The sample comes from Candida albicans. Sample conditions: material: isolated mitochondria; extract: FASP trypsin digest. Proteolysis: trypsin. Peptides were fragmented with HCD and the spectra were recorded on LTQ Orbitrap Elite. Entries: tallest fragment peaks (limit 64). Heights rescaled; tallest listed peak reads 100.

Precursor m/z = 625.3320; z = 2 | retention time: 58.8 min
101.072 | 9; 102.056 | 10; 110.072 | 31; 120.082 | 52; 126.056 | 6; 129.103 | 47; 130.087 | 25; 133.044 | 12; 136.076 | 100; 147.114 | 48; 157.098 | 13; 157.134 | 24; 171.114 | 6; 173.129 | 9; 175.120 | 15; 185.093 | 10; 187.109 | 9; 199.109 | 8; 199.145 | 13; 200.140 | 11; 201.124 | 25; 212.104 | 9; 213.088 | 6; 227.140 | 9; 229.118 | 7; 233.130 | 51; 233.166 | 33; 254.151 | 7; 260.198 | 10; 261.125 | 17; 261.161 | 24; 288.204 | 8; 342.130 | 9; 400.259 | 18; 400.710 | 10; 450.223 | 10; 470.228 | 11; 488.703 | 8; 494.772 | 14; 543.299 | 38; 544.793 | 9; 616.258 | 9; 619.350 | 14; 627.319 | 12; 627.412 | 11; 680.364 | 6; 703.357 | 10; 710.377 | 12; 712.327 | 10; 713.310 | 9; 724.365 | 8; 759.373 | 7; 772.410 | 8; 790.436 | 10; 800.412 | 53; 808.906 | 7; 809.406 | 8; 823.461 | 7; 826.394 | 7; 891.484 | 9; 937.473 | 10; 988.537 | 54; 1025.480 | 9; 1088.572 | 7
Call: YPPTSTNDLIK via the M+1 peak
How sure: 0.90
Competing matches: SPNQLFISSEK [0.05]
Formula: C56H89N13O19
Calculated monoisotopic mass: 1247.6398 Da
Share of listed intensity explained: 40%
Cleavages seen: 6 of 10
Ions assigned (first sequence): immonium Y at 136.076; y9 at 988.537; a2 at 233.130; y1 at 147.114; y1-H2O at 129.103; y10²⁺ at 543.299; y1-NH3 at 130.087; b2 at 261.125; y9²⁺ at 494.772; y7 at 790.436; y2 at 260.198; y8 at 891.484; internal-PTSTND at 616.258